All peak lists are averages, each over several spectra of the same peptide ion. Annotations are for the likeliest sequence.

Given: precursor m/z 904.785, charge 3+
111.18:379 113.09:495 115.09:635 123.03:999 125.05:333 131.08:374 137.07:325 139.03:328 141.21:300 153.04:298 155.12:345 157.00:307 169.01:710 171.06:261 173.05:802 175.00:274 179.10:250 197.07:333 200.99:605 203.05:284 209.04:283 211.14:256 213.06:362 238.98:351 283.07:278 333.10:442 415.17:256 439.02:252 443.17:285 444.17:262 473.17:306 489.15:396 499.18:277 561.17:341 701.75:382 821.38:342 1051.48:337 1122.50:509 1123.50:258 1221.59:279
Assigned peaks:
| m/z | ion |
|---|---|
| 173.05 | a2 |
| 200.99 | b2 |
| 333.10 | y2 |
| 561.17 | y4 |
| 701.75 | b15-H2O(2+) |
| 821.38 | y6 |
| 1051.48 | y8 |
| 1122.50 | y9 |
| 1123.50 | y9 M+1 |
| 1221.59 | y10 |
Peptide candidates:
1) TVSSPVFAEDGSATAAVATEFLVEWK (prob. 0.90)
Mods: none
Elemental formula: C123H186N28O41
Calculated mass: 2711.3330 Da
Share of listed intensity explained: 28%
Residues whose order the peaks leave open: T1-V2, S3-A16, T19-E20, F21-L22, V23-E24, W25-K26

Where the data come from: The sample is from Zea mays. Peptide fragmentation: HCD. Fragments were measured at unit resolution, so match them within 0.5 m/z.